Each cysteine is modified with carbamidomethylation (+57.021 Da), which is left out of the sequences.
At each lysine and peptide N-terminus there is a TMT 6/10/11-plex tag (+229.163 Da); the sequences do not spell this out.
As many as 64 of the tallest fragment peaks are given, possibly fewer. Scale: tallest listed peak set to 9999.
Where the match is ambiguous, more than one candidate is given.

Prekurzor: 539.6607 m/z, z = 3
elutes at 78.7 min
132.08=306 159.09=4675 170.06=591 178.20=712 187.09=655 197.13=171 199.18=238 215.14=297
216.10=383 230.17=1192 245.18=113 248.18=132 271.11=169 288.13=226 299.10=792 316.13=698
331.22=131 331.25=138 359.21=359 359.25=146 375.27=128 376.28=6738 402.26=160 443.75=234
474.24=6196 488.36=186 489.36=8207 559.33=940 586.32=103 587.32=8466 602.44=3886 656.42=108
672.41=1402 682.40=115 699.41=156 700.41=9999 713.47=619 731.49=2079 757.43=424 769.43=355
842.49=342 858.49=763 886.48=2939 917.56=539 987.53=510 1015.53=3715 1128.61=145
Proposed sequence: EDLIWEILK
Estimated probability: 0.99
Elemental formula: C71[13C]8H127N13[15N]2O20
Error: +0.7 ppm
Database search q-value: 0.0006
Taxon: Mus musculus
Measured neutral mass: 1615.960 Da
Order not shown by the fragments: none
Marked peaks:
132.08=306[n/a] 159.09=4675[imm W] 170.06=591[n/a] 178.20=712[n/a] 187.09=655[n/a] 197.13=171[n/a] 199.18=238[n/a] 215.14=297[n/a]
216.10=383[n/a] 230.17=1192[whole tag] 245.18=113[y2++] 248.18=132[n/a] 271.11=169[n/a] 288.13=226[int(WE-CO)] 299.10=792[n/a] 316.13=698[int(WE)]
331.22=131[a1] 331.25=138[n/a] 359.21=359[b1] 359.25=146[y1-NH3] 375.27=128[n/a] 376.28=6738[y1] 402.26=160[n/a] 443.75=234[n/a]
474.24=6196[b2] 488.36=186[n/a] 489.36=8207[y2] 559.33=940[a3] 586.32=103[n/a] 587.32=8466[b3] 602.44=3886[y3] 656.42=108[n/a]
672.41=1402[a4] 682.40=115[b4-H2O] 699.41=156[n/a] 700.41=9999[b4] 713.47=619[y4-H2O] 731.49=2079[y4] 757.43=424[n/a] 769.43=355[n/a]
842.49=342[n/a] 858.49=763[a5] 886.48=2939[b5] 917.56=539[y5] 987.53=510[a6] 1015.53=3715[b6] 1128.61=145[b7]

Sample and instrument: The specimen is from Mus musculus. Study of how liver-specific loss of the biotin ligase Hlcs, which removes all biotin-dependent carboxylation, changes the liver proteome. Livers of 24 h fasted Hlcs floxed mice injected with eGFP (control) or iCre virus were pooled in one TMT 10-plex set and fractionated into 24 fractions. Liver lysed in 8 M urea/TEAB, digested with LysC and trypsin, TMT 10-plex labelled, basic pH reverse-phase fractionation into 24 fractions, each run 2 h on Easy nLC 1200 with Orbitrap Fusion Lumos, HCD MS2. Sample conditions: run type: fraction series; material: liver; genotype: Hlcs floxed; time: 24 h fasted; tmt mix: eGFP-injected control and iCre-injected Hlcs liver knockout; fraction: 7. Digestion enzyme: trypsin. Peptides were fragmented with HCD and the spectra were recorded on Orbitrap Fusion Lumos.